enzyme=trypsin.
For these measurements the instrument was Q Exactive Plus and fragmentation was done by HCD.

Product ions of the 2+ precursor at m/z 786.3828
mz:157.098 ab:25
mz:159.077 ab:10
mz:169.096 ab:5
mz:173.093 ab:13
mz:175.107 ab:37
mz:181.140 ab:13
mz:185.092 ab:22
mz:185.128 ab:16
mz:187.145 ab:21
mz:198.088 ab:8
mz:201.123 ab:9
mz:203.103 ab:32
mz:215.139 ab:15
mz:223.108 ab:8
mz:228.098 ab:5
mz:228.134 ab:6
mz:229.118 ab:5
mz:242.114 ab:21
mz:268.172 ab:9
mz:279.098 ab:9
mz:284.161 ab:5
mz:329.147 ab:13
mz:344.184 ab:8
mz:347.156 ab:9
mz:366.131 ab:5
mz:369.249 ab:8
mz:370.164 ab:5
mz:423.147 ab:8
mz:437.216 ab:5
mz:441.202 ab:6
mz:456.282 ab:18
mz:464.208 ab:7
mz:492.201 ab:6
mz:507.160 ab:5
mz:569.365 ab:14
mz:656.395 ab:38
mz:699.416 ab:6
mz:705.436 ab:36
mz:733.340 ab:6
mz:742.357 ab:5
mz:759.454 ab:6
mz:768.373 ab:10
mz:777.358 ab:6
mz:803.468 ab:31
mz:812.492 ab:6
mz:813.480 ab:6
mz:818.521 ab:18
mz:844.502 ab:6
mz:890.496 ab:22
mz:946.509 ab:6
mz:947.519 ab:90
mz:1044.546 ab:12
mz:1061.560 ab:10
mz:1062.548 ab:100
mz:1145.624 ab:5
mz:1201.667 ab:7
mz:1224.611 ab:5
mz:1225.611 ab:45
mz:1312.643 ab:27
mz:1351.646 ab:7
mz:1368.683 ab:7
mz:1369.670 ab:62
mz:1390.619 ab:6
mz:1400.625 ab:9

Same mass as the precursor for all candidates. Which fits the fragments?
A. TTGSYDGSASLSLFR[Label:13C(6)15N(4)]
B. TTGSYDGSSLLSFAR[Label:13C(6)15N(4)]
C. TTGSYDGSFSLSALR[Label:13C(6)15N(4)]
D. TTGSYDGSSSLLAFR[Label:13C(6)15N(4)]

Best fit: C
Matched b and y fragment ions: 10 for A, 10 for B, 14 for C and 10 for D.

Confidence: 99%
Annotation:
y10 1062.548
y9 947.519
y13 1369.670
y11 1225.611
y6 656.395
a2 175.107
b2 203.103
y7 803.468
y12 1312.643
b2-H2O 185.092
y8 890.496
b3-H2O 242.114
y4 456.282
y1 185.128
y5 569.365
b4-H2O 329.147
internal-TG 159.077
internal-YD 279.098
b4 347.156
internal-SL 201.123
y3 369.249
y13-H2O 1351.646
internal-SYD 366.131